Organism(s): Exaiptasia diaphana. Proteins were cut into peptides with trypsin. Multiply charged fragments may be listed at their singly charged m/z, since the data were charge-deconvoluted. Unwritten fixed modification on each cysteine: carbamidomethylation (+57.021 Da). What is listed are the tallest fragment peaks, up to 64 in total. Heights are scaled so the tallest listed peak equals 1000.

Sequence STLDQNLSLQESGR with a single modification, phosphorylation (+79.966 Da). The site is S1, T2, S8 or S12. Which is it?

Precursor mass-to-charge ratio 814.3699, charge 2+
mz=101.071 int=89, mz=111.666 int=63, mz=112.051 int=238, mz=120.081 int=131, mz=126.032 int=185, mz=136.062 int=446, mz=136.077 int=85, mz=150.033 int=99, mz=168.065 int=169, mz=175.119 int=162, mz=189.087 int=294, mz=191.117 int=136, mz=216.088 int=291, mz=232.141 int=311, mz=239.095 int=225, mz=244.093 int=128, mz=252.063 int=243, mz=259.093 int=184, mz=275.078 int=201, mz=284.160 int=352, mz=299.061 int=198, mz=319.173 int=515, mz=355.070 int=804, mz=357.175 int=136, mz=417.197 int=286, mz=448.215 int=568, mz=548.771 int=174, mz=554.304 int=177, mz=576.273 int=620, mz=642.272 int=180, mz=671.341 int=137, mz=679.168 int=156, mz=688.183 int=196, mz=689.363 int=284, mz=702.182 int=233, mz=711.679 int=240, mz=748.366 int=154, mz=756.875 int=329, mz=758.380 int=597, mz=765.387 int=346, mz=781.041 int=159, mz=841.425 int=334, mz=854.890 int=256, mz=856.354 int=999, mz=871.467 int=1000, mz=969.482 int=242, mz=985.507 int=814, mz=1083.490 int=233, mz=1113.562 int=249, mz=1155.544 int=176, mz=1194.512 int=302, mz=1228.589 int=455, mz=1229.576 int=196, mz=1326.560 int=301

Looking at y3 at 319.173, y4 at 448.215 and y5 at 576.273, the match is with S8, not with S12. ion(s): b2 at 189.087, y7 at 856.354 and y11 at 1326.560 | fits: S8 | does not fit: T2. b2 at 189.087, y7 at 856.354 and y11 at 1326.560: consistent with S8, not with S1. The modification is placed on S8, which gives STLDQNLS(+79.97)LQESGR.

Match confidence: confident
Fragment annotation: {"y1": 175.119, "y2": 232.141, "y3": 319.173, "y4": 448.215, "y5": 576.273, "y6": 689.363, "y7": 856.354, "y9": 1083.490, "y11": 1326.560, "b2": 189.087, "b4": 417.197, "y6-H2O": 671.341, "y7-H3PO4": 758.380, "y8-H3PO4": 871.467, "y9-H3PO4": 985.507, "y10-H3PO4": 1113.562, "y10-NH3": 1194.512, "y11-H3PO4": 1228.589, "b3-H2O": 284.160, "b6-NH3": 642.272, "precursor-H3PO4++": 765.387, "internal DQ": 244.093, "internal LDQ": 357.175, "imm(Q)": 101.071}